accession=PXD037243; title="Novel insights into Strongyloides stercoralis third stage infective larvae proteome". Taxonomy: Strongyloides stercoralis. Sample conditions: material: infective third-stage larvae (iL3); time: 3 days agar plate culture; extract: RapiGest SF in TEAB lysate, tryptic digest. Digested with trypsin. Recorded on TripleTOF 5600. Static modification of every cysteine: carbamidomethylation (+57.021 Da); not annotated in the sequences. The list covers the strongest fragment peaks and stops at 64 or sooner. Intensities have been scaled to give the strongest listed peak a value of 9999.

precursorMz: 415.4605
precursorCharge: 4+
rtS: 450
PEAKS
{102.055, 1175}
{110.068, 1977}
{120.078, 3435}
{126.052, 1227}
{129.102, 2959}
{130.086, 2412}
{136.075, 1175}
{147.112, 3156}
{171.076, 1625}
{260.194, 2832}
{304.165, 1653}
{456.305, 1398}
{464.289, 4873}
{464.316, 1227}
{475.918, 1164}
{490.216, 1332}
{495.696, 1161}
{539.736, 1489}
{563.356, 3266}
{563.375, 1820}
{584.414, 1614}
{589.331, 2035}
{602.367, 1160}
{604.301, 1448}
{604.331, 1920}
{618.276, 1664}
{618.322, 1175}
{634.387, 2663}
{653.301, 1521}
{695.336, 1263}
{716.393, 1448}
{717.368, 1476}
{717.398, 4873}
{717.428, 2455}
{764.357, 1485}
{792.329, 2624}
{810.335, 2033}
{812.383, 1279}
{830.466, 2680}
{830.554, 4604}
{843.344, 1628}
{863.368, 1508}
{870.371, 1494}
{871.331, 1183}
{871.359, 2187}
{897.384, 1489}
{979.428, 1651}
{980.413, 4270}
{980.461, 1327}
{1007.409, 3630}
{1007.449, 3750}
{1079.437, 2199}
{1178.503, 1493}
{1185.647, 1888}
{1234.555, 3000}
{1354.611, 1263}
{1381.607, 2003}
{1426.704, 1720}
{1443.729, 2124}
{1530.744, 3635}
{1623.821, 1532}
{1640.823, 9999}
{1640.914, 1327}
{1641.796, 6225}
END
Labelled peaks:
  147.11 y1 +K
  260.19 y2 +I
  464.29 y4 +GF
  563.36 y5 +V
  634.39 y6 +A
  1185.65 y10
  1443.73 y12 +EE
  1530.74 y13 +S
  129.10 y1-H2O
  130.09 y1-NH3
  1426.70 y12-NH3
  870.37 b7-H2O
  871.33 b7-NH3
  1007.41 b8-H2O
  1079.44 b9-NH3
  539.74 b9-H2O++
  1178.50 b10-NH3
  1234.56 b11-H2O
  618.28 b11-NH3++
  1381.61 b12-H2O
  304.17 int. VGF
  102.06 immonium E
  110.07 immonium H
  120.08 immonium F
Match: QSEEEREHAVGFIK
ID confidence: firm
Other contenders: none in contention
Modifications: none
Formula: C71H111N21O25
Precursor neutral mass: 1657.813 Da